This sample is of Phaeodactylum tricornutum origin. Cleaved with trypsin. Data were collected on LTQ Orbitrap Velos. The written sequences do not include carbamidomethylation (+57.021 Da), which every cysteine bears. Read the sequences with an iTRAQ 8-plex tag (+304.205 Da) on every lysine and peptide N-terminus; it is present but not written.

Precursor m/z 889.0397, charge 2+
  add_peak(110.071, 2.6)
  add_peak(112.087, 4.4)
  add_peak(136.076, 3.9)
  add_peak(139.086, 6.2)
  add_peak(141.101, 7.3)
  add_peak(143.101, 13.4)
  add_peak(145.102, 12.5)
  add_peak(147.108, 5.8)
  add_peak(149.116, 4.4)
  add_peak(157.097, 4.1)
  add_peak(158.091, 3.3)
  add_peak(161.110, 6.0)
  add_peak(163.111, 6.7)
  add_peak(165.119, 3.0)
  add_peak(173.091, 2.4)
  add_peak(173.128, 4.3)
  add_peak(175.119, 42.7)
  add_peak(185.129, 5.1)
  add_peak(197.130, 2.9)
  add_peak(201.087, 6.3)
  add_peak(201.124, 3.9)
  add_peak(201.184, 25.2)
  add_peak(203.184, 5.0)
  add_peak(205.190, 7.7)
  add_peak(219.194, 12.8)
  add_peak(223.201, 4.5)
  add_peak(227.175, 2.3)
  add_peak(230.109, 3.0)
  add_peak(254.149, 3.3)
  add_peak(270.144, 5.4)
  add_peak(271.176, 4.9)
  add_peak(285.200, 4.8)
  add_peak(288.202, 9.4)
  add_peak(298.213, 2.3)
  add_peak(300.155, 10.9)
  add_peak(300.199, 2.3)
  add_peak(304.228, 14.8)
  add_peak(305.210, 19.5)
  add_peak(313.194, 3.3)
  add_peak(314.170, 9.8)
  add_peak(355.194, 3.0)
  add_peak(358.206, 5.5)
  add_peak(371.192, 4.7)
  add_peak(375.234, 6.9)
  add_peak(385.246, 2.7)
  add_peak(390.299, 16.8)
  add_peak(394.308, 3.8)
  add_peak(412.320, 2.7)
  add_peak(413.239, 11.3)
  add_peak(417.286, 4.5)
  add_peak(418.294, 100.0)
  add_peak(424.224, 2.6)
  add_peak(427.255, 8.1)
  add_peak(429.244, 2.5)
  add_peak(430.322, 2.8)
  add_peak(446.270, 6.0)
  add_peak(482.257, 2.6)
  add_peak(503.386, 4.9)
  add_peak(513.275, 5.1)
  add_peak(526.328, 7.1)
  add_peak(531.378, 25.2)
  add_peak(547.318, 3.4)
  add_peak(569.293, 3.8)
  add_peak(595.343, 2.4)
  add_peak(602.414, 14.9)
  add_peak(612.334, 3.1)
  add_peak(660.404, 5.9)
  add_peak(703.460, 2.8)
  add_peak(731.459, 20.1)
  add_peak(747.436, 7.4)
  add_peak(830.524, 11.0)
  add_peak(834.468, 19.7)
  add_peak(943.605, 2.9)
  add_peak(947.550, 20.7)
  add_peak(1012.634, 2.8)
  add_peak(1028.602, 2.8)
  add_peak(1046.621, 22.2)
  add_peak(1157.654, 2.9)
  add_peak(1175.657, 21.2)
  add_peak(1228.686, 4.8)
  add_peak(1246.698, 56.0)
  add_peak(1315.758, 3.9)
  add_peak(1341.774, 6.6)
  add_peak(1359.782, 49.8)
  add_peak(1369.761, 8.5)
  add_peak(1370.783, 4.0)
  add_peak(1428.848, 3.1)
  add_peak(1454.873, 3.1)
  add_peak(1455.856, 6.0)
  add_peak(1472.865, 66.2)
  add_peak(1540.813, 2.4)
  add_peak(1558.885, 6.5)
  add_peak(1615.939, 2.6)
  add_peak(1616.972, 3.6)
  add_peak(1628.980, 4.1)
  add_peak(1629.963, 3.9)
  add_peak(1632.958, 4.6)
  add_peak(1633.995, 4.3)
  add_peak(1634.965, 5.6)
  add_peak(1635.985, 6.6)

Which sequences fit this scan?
{"LIAQ[+0.9840]VISSLTASLR": 0.99}

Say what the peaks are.
Imm-R-17 112.09, y1-17 158.09, internal TA 173.09, internal IS-28 173.13, y1 175.12, internal IA 185.13, internal AQ[+0.9840] 201.09, internal IS 201.12, y2-17 271.18, y2 288.20, internal AQ[+0.9840]V 300.16, whole tag 305.21, internal IAQ[+0.9840] 314.17, y3-17 358.21, y3 375.23, a1 390.30, internal IAQ[+0.9840]V 413.24, b1 418.29, y4-17 429.24, y4 446.27, a2 503.39, b2 531.38, y5 547.32, b3 602.41, y6 660.40, a4 703.46, b4 731.46, y7 747.44, b5 830.52, y8 834.47, b6 943.61, y9 947.55, b7-18 1012.63, y10-18 1028.60, y10 1046.62, y11-18 1157.65, y11 1175.66, y12-18 1228.69, y12 1246.70, y13-18 1341.77, y13 1359.78, b12-17 1472.87

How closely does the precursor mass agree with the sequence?
Since the calculated m/z is 889.0405, the error works out to -0.8 ppm.

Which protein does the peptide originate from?
Tubulin alpha chain (Q5G916), residues 230 to 243.

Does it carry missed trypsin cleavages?
It has none.

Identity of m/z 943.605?
m/z 943.605 is labelled b6, which refers to the first 6 residues (LIAQVI), charge 1+.